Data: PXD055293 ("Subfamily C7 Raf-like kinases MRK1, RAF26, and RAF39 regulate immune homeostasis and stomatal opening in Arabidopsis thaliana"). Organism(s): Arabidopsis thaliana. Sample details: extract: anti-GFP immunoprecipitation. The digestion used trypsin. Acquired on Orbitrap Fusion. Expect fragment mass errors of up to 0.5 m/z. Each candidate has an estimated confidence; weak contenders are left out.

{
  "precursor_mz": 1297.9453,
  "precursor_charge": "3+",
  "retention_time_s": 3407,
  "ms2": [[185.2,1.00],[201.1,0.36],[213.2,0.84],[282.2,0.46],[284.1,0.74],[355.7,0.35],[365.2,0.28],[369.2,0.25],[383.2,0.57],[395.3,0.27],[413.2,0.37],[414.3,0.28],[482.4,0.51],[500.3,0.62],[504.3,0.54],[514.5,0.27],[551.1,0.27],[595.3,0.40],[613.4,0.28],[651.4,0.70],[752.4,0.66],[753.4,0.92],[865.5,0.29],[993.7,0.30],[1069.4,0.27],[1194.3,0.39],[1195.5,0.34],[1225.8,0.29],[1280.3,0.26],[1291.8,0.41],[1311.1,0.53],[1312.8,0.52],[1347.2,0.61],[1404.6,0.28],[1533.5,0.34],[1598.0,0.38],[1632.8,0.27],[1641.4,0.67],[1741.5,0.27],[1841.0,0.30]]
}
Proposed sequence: VIAESLSEEEIAGLREM(ox)FQAM(ox)DTDNSGAITFDELK - 90%
Mods: oxidation on M17 and oxidation on M21
Formula: C165H263N41O63S2
Calculated monoisotopic mass: 3890.8078 Da
Bonds covered: 14 of 34
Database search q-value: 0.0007
Order not shown by the fragments: V1-I2, S7-A12, G13-L14, E16-D24, N25-S26, G27-A28, D32-K35
Labelled peaks:
- y4, 504.3
- y5, 651.4
- y6, 752.4
- y7, 865.5
- y9, 993.7
- y11, 1194.3
- y21++, 1225.8
- y23++, 1311.1
- b2, 213.2
- b3, 284.1
- b4, 413.2
- b5, 500.3
- b6, 613.4
- b15, 1598.0
- b4-H2O, 395.3
- b6-H2O, 595.3
- b10-H2O, 1069.4
- a2, 185.2